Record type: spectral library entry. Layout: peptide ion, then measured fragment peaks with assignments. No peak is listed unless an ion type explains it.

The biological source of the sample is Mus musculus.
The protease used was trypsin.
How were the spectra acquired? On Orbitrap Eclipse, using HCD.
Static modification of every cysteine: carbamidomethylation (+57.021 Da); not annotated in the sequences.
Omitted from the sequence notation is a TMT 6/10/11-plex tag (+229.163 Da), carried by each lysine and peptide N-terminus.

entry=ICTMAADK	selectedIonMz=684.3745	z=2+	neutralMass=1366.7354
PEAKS
230.170 100 [tag ion]
315.259 9 [a1]
343.254 8 [b1]
376.276 24 [y1]
475.290 2 [a2]
491.303 2 [y2]
503.284 5 [b2]
562.340 3 [y3]
576.338 2 [a3]
604.332 4 [b3]
633.376 2 [y4]
707.378 2 [a4]
735.373 4 [b4]
764.419 6 [y5]
806.409 3 [b5]
877.445 2 [b6]
992.472 2 [b7]
1025.494 3 [y7]
ID confidence: very strong